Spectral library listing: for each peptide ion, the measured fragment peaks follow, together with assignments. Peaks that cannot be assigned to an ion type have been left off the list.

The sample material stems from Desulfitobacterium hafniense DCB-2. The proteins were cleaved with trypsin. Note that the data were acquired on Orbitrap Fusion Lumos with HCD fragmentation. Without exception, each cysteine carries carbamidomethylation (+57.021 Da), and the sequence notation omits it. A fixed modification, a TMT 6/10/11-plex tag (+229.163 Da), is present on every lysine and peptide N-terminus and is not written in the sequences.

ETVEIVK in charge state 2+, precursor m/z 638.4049
173.130; 41 [internal TV-CO]
201.125; 43 [internal TV]
229.120; 32 [internal VE]
230.172; 841 [whole tag]
330.169; 83 [internal TVE]
331.221; 255 [a1]
359.216; 446 [b1]
376.279; 536 [y1]
432.269; 108 [a2]
442.254; 33 [b2-H2O]
460.264; 417 [b2]
475.348; 379 [y2]
531.339; 138 [a3]
541.323; 47 [b3-H2O]
559.334; 281 [b3]
588.433; 297 [y3]
629.400; 95 [prec-H2O^2]
660.382; 152 [a4]
670.367; 28 [b4-H2O]
688.377; 999 [b4]
699.466; 51 [y4-H2O]
717.477; 305 [y4]
773.467; 105 [a5]
783.452; 22 [b5-H2O]
801.462; 577 [b5]
816.546; 179 [y5]
900.526; 331 [b6]
917.594; 295 [y6]
Chance of being right: 0.99

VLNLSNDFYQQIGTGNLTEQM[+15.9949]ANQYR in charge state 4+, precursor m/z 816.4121
101.072; 72 [Imm-Q]
120.082; 385 [Imm-F]
136.077; 484 [Imm-Y]
159.077; 50 [internal GT]
172.073; 51 [internal GN]
175.120; 140 [y1]
202.083; 48 [internal SN]
228.136; 40 [internal LN]
230.079; 54 [internal ND]
230.172; 181 [whole tag]
257.126; 78 [internal QQ]
273.121; 51 [internal TGN]
292.131; 143 [internal YQ]
301.246; 84 [a1]
317.112; 97 [internal SND]
321.158; 51 [y2-NH3]
329.241; 238 [b1]
338.185; 144 [y2]
442.326; 236 [b2]
466.244; 95 [y3]
528.375; 43 [a3]
556.370; 577 [b3]
580.288; 169 [y4]
641.459; 93 [a4]
651.326; 284 [y5]
669.455; 384 [b4]
734.363; 170 [y6-CH4SO]
738.477; 59 [b5-H2O]
756.487; 218 [b5]
798.362; 93 [y6]
862.423; 254 [y7-CH4SO]
870.531; 100 [b6]
926.422; 117 [y7]
968.535; 85 [b7-NH3]
985.559; 999 [b7]
991.466; 268 [y8-CH4SO]
1055.465; 114 [y8]
1092.515; 300 [y9-CH4SO]
1104.633; 92 [a8]
1115.603; 52 [b8-NH3]
1132.628; 389 [b8]
1156.513; 112 [y9]
1205.600; 70 [y10-CH4SO]
1295.692; 149 [b9]
1376.665; 42 [y12-CH4SO]
1534.735; 62 [y14-CH4SO]
Chance of being right: 0.99

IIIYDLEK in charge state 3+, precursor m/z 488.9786
102.056; 31 [Imm-E]
136.077; 760 [Imm-Y]
215.141; 35 [internal LE-CO]
230.172; 577 [whole tag]
243.136; 20 [internal LE]
244.159; 47 [y2-H2O^2]
251.104; 26 [internal YD-CO]
279.100; 103 [internal YD]
315.262; 213 [a1]
343.257; 593 [b1]
359.252; 21 [y1-NH3]
376.279; 999 [y1]
392.185; 25 [internal IYD]
428.347; 93 [a2]
456.342; 990 [b2]
487.312; 161 [y2-H2O]
505.322; 920 [y2]
541.432; 86 [a3]
569.427; 773 [b3]
618.407; 237 [y3]
704.496; 20 [a4]
715.424; 27 [y4-H2O]
732.491; 97 [b4]
733.435; 185 [y4]
847.518; 641 [b5]
896.499; 27 [y5]
Chance of being right: 0.99